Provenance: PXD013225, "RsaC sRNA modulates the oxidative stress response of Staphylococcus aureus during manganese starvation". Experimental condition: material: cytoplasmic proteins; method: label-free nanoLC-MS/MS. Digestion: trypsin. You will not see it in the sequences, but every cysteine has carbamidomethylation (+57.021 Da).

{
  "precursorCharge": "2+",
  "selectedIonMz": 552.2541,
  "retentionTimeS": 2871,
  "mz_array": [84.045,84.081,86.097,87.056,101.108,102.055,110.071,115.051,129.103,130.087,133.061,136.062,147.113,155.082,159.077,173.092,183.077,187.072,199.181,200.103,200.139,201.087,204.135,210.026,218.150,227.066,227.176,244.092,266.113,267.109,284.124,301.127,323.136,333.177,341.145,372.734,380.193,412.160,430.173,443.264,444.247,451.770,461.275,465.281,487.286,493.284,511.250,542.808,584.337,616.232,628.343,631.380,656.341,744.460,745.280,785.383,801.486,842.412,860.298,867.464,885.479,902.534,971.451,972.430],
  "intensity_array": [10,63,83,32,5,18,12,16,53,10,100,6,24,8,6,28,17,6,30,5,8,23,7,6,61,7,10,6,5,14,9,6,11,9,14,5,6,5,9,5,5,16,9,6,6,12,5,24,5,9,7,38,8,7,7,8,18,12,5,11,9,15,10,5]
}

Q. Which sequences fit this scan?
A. IIEHYEGEN
Confidence: 0.99
Runners-up: none

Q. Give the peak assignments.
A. {"imm(E-H2O)": 84.045, "imm(L/I)": 86.097, "imm(N)": 87.056, "imm(E)": 102.055, "imm(H)": 110.071, "y1-H2O": 115.051, "y1": 133.061, "a2": 199.181, "b2": 227.176, "y2-H2O": 244.092, "internal IEH": 380.193, "internal EHY-H2O": 412.160, "internal EHY": 430.173, "a4": 465.281, "b4": 493.284, "a5": 628.343, "b5": 656.341, "b6": 785.383, "b7": 842.412, "b8": 971.451}
Another precursor seems to contribute: EATGLGLKDAK (2+, m/z 551.81): y1 147.113, b2 201.087, y2 218.150, y3 333.177, y4 461.275, y6 631.380, y7 744.460, y8 801.486, y9 902.534